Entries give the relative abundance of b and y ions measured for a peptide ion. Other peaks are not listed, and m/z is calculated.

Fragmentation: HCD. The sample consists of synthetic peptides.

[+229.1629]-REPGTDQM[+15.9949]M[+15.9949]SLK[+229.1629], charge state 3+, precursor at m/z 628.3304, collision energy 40
443.235 : 10000 b_6^2+,
376.276 : 3101 y_1,
576.392 : 2800 y_3,
489.360 : 2100 y_2,
507.264 : 2100 b_7^2+,
885.463 : 1700 b_6,
386.271 : 700 b_1,
515.314 : 600 b_2,
258.161 : 500 b_2^2+,
1013.521 : 500 b_7,
580.782 : 400 b_8^2+,
193.639 : 300 b_1^2+,
723.427 : 300 y_4,
335.198 : 200 b_4^2+,
385.722 : 200 b_5^2+,
669.388 : 200 b_4,
770.436 : 200 b_5

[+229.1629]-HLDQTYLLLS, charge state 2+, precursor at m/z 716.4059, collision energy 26
550.801 : 10000 b_7^2+,
494.258 : 6602 b_6^2+,
1100.594 : 2600 b_7,
607.343 : 2400 b_8^2+,
987.510 : 1801 b_6,
412.727 : 1500 b_5^2+,
1213.678 : 1500 b_8,
824.446 : 700 b_5,
219.134 : 600 y_2,
595.340 : 200 b_3,
663.885 : 200 b_9^2+,
723.399 : 200 b_4,
332.218 : 100 y_3

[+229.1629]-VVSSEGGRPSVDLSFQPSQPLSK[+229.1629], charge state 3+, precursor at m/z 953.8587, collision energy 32
673.445 : 10000 y_4,
700.373 : 8823 b_12^2+,
937.994 : 8237 b_16^2+,
985.588 : 7061 y_7,
329.239 : 2942 b_1,
463.308 : 2942 y_2,
1094.066 : 2942 b_19^2+,
376.276 : 2354 y_1,
428.307 : 1765 b_2,
501.283 : 1765 b_8^2+,
873.965 : 1765 b_15^2+,
1266.169 : 1765 y_22^2+,
493.298 : 1177 y_7^2+,
731.414 : 1177 b_5,
800.431 : 1177 b_14^2+,
888.535 : 1177 y_6,
1030.036 : 1177 b_18^2+,
1065.081 : 1177 y_18^2+,
1216.635 : 1177 y_21^2+,
1460.831 : 1177 y_11,
337.226 : 588 y_4^2+,
515.339 : 588 b_3,
576.392 : 588 y_3,
756.915 : 588 b_13^2+,
801.503 : 588 y_5